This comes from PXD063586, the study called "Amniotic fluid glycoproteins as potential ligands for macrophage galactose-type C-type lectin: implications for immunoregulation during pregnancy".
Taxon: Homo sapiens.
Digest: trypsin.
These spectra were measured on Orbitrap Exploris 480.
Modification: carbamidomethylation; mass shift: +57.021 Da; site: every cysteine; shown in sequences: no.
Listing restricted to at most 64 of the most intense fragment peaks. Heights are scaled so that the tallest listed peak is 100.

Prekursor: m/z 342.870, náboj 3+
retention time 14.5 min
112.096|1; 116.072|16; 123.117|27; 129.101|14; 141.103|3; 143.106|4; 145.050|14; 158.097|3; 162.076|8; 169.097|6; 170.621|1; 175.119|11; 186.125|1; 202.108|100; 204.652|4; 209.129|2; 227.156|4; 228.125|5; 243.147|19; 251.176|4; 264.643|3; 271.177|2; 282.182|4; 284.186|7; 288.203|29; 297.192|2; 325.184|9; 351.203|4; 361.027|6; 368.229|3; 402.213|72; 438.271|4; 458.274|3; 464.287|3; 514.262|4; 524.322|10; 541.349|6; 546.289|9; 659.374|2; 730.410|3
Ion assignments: no assignments
Candidate: not identified
Measured neutral mass: 1025.588 Da